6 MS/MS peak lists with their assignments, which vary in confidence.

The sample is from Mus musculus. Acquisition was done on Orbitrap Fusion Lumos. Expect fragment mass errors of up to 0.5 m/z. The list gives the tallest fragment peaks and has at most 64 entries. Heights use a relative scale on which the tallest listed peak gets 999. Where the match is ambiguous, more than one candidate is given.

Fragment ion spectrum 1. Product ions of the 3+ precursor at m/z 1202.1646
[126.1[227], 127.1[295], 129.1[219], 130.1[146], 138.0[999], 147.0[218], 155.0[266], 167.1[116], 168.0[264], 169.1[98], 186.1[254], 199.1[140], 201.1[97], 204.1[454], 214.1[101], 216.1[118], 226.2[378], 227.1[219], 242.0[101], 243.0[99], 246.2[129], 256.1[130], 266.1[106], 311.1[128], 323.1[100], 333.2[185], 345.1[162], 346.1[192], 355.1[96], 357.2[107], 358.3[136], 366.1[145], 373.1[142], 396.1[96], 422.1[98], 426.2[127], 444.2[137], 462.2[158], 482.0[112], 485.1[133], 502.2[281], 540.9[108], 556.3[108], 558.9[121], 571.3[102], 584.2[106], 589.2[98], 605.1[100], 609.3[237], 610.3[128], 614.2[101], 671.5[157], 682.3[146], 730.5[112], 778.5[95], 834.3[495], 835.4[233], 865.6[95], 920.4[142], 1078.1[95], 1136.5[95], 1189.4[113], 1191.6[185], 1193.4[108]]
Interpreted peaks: none
Proposed peptide: unassigned
Precursor neutral mass: 3603.472 Da

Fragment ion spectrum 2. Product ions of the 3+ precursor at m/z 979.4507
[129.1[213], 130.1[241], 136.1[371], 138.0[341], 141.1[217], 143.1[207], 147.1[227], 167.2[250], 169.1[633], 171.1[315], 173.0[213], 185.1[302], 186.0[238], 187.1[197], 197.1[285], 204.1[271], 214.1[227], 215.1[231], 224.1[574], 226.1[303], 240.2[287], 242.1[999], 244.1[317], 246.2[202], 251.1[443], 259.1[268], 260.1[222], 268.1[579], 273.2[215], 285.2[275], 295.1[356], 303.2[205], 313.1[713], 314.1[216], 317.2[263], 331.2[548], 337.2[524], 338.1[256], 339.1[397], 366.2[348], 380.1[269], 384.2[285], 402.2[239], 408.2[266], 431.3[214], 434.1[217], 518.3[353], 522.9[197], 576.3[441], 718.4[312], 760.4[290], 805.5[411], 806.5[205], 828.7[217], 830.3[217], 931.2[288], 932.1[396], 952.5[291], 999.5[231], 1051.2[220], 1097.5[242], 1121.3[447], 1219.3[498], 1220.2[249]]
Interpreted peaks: none
Proposed peptide: unknown
Precursor neutral mass: 2935.330 Da

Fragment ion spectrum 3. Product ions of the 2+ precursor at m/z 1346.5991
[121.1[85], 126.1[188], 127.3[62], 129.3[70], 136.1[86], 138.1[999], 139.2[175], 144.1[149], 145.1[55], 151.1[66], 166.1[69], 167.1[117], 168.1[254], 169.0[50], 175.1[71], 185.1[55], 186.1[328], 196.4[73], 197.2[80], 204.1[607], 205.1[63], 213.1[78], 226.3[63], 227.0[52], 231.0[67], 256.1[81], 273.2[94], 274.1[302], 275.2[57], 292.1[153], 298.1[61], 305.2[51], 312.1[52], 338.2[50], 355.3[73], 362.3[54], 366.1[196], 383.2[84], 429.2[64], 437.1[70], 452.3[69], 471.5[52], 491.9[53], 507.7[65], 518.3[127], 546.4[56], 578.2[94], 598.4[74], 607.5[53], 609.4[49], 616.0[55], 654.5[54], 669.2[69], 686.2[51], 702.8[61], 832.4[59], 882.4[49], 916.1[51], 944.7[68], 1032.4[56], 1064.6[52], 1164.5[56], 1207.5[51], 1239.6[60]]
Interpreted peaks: none
Proposed peptide: not identified
Precursor neutral mass: 2691.184 Da

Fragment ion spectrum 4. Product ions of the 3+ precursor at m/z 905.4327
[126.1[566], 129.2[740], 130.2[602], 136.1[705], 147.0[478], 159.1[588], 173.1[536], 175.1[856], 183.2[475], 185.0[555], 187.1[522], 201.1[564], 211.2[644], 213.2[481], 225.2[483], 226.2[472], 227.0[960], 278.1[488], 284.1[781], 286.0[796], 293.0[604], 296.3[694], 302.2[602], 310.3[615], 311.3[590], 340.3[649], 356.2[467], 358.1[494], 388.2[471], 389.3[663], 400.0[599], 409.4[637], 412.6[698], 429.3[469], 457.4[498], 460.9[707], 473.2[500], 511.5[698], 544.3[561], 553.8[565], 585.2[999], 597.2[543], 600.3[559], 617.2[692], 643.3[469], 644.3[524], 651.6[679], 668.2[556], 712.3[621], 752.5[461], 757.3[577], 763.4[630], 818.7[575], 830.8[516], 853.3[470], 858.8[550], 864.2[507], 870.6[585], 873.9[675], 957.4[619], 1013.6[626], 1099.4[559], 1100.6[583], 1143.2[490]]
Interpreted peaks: none
Proposed peptide: unidentified
Precursor neutral mass: 2713.276 Da

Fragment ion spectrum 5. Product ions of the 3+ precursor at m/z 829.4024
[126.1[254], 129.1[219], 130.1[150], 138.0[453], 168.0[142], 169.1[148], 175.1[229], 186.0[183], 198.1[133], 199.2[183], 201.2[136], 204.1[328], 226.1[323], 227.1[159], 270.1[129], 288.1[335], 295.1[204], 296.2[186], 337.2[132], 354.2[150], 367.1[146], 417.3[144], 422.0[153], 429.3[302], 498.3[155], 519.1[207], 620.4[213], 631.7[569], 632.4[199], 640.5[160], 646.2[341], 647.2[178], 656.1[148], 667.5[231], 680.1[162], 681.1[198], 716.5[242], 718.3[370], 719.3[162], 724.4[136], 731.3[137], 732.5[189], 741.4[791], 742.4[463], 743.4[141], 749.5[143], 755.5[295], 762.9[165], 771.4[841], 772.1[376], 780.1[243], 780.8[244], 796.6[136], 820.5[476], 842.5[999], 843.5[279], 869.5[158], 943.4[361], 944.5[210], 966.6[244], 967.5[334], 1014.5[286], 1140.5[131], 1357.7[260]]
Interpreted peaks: none
Proposed peptide: unidentified
Precursor neutral mass: 2485.185 Da

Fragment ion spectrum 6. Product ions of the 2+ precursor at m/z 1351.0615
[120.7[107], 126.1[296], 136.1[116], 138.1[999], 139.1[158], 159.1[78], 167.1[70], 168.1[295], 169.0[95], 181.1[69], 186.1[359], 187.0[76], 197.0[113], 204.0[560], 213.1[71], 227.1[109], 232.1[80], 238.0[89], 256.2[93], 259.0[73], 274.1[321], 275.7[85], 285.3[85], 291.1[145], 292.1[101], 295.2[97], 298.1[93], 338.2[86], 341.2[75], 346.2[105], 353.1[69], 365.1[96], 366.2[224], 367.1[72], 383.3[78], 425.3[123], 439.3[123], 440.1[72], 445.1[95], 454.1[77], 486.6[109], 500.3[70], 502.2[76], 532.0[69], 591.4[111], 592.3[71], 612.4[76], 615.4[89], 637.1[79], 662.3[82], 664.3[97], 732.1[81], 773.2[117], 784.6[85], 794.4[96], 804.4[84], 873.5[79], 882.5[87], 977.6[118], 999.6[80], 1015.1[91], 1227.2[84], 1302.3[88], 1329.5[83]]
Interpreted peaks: none
Proposed peptide: no confident match
Precursor neutral mass: 2700.108 Da